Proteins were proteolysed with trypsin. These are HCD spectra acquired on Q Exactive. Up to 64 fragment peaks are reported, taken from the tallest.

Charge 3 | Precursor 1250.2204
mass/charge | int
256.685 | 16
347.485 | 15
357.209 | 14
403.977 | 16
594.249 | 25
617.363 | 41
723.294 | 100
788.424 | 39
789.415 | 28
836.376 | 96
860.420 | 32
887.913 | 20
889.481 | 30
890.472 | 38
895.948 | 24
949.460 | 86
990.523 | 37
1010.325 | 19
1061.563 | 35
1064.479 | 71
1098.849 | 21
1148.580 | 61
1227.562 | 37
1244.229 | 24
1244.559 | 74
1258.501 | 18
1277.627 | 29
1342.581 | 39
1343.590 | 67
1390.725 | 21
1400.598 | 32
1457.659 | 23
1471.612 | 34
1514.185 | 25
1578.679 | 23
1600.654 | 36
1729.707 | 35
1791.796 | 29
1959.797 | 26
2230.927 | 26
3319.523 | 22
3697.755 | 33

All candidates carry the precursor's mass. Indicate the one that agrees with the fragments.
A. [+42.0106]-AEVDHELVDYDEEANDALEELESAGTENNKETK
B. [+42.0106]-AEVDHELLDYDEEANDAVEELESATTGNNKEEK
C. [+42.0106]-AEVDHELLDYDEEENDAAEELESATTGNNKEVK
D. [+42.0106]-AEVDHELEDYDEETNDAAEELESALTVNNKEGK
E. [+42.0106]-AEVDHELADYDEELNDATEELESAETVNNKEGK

The answer is [+42.0106]-AEVDHELLDYDEEENDAAEELESATTGNNKEVK, option C. Matched b and y ions: 3 for A, 10 for B, 21 for C, 5 for D and 5 for E.

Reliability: confident
Peak identities: y3-H2O = 357.209; b5 = 594.249; y5 = 617.363; b6 = 723.294; y7 = 788.424; b7 = 836.376; y16²⁺ = 860.420; y8 = 889.481; y17²⁺ = 895.948; b8 = 949.460; y9 = 990.523; y10 = 1061.563; b9 = 1064.479; y11 = 1148.580; b10 = 1227.562; precursor-H2O³⁺ = 1244.229; precursor-NH3³⁺ = 1244.559; y12 = 1277.627; b11 = 1342.581; y13 = 1390.725; y25²⁺ = 1400.598; b12 = 1471.612; b13 = 1600.654; b14 = 1729.707